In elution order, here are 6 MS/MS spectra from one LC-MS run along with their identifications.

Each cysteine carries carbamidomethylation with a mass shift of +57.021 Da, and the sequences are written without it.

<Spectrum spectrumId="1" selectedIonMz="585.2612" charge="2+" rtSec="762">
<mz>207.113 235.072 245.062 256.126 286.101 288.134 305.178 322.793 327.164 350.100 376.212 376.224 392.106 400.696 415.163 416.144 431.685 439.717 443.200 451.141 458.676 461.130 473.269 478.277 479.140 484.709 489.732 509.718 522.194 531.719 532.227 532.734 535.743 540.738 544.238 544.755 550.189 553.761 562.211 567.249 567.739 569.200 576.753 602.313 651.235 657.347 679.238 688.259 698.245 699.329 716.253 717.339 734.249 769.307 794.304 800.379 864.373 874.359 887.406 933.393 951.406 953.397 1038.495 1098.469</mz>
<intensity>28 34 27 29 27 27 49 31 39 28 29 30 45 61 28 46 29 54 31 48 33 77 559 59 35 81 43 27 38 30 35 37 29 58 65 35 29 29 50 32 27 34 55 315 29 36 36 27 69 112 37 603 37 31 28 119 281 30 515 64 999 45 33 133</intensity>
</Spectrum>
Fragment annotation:
m/z 951.406: y9+
m/z 717.339: y7+
m/z 473.269: y5+
m/z 887.406: y9-CH4SO+
m/z 602.313: y6+
m/z 864.373: y8+
m/z 1098.469: y10+
m/z 800.379: y8-CH4SO+
m/z 699.329: y7-H2O+
m/z 933.393: y9-H2O+
m/z 540.738: y10-H2O++
m/z 576.753: precursor-NH3++
m/z 305.178: y3+
m/z 327.164: int PASA
m/z 679.238: b6-H2O+
m/z 479.140: int SM[Oxidation]DE
m/z 235.072: int SM[Oxidation]
m/z 256.126: int PAS
m/z 550.189: b5-H2O+
m/z 350.100: int SM[Oxidation]D
m/z 794.304: b7+
m/z 288.134: b3-H2O+
Suggested sequence: AFSM[Oxidation]DEPASAK
Probability correct: 0.99
Lower-ranked matches: n/a

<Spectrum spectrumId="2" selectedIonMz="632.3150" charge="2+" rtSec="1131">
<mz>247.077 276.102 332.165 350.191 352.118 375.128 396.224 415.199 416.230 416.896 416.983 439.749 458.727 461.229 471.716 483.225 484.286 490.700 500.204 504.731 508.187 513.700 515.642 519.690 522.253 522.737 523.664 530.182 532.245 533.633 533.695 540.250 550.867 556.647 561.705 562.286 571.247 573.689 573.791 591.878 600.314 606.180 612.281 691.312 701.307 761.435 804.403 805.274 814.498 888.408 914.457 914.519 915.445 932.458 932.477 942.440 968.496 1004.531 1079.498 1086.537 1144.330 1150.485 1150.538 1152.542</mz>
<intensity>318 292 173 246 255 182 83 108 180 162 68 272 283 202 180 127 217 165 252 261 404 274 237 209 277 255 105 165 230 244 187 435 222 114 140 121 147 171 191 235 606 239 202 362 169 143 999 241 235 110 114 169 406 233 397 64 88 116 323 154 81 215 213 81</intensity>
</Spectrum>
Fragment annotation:
m/z 804.403: y7+
m/z 600.314: precursor-CH4SO++
m/z 540.250: y9++
m/z 915.445: y8-NH3+
m/z 932.477: y8+
m/z 691.312: y6+
m/z 1079.498: y9+
m/z 1150.538: y10+
m/z 332.165: b3+
m/z 1086.537: y10-CH4SO+
m/z 562.286: y5+
m/z 914.457: y8-H2O+
m/z 396.224: b4-CH4SO+
m/z 942.440: b8-NH3+
Suggested sequence: LAM[Oxidation]QLEEQASK
Probability correct: 0.99
Lower-ranked matches: n/a

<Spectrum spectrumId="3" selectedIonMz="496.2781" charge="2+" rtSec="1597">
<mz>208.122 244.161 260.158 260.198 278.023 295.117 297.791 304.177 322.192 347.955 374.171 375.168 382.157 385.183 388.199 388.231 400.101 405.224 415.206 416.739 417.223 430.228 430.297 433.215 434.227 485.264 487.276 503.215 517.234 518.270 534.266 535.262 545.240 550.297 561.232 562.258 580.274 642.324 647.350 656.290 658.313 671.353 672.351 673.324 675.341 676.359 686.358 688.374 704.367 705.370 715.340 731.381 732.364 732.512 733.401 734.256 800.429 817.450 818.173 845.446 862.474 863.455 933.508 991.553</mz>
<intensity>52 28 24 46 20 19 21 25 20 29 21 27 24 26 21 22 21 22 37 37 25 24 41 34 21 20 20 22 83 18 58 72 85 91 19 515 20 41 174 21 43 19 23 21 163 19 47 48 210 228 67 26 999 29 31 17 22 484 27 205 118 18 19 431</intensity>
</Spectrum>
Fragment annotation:
m/z 732.364: b6+
m/z 562.258: b4+
m/z 817.450: y7-H2O+
m/z 991.553: precursor+
m/z 704.367: a6+
m/z 845.446: b7+
m/z 647.350: a5+
m/z 675.341: b5+
m/z 545.240: b4-NH3+
m/z 715.340: b6-NH3+
m/z 534.266: a4+
m/z 688.374: y6+
m/z 260.198: y2+
m/z 658.313: b5-NH3+
m/z 430.297: y4+
m/z 415.206: b3-H2O+
m/z 433.215: b3+
m/z 304.177: b2+
m/z 405.224: a3+
m/z 487.276: precursor-H2O++
m/z 671.353: y6-NH3+
Suggested sequence: RFEELGIK
Probability correct: 0.99
Lower-ranked matches: n/a

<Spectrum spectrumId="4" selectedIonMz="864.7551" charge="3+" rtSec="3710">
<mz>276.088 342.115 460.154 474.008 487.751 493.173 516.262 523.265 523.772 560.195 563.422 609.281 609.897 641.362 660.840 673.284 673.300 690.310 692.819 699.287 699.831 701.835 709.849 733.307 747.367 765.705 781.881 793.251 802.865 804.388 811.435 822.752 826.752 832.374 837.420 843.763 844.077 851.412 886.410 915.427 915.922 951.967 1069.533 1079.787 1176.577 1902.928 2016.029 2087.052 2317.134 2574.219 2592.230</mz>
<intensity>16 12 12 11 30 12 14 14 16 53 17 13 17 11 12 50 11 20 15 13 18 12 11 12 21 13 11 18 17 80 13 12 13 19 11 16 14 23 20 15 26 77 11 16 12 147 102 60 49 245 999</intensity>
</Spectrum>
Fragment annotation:
m/z 2592.230: precursor+
m/z 1902.928: y18+
m/z 2016.029: y19+
m/z 804.388: y7+
m/z 951.967: y18++
m/z 2087.052: y20+
m/z 560.195: b5-NH3+
m/z 673.284: b6-NH3+
m/z 2317.134: y22+
m/z 487.751: y9++
m/z 747.367: y6+
m/z 690.310: b6+
m/z 886.410: b17-NH3++
m/z 699.831: b13-H2O++
m/z 523.772: y10++ isotope
m/z 523.265: y10++
m/z 1176.577: y11+
Suggested sequence: QM[Oxidation]TEALGPSTIRDMAVAGPEM[Oxidation]QVK
Probability correct: 0.90
Lower-ranked matches: n/a

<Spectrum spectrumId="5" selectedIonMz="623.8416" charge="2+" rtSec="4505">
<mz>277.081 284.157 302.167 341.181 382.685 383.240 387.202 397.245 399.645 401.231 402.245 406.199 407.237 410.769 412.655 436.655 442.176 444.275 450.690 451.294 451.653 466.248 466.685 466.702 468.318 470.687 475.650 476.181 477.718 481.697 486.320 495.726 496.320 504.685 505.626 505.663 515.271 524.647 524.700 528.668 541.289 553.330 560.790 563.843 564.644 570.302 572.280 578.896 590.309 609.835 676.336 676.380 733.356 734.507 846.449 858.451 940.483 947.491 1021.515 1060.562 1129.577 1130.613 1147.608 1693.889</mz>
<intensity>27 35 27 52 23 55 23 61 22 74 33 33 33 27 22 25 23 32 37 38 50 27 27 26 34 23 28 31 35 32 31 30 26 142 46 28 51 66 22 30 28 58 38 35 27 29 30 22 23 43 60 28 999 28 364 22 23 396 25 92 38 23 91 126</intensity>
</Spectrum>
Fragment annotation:
m/z 733.356: y6+
m/z 947.491: y8+
m/z 846.449: y7+
m/z 1060.562: y9+
m/z 1147.608: y10+
m/z 401.231: b4+
m/z 676.336: y5+
m/z 553.330: b6-H2O+
m/z 1129.577: y10-H2O+
m/z 284.157: int SLT-H2O
m/z 572.280: y4-NH3+
m/z 302.167: int SLT
m/z 496.320: b5-H2O+
m/z 387.202: int SIW
Suggested sequence: VSLTLGSIWDR
Probability correct: 0.99
Lower-ranked matches: n/a

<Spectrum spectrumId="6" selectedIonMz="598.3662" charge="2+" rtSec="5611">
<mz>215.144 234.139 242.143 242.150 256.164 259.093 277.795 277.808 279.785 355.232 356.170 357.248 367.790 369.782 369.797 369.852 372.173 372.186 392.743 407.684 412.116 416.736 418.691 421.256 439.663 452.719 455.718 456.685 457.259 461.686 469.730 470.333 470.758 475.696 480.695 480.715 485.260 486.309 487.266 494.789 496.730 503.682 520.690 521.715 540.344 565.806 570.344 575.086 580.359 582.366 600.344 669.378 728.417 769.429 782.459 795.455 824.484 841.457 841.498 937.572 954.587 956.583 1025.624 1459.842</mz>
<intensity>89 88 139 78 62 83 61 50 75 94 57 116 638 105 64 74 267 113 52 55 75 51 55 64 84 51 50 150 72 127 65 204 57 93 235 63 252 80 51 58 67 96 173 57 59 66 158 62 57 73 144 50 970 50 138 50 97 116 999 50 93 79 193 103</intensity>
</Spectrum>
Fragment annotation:
m/z 841.498: y7+
m/z 728.417: y6+
m/z 372.173: int LEE
m/z 485.260: int LLEE
m/z 470.333: y4+
m/z 1025.624: y9+
m/z 357.248: y3+
m/z 824.484: y7-NH3+
m/z 355.232: b4+
m/z 954.587: y8+
m/z 242.150: b3+
m/z 421.256: y7++
Suggested sequence: GLALLEELLPK
Probability correct: 0.99
Lower-ranked matches: n/a

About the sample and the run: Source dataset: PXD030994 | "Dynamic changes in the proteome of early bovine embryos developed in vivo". Biological source: Bos taurus. Proteins were proteolysed with trypsin. Run on timsTOF Pro.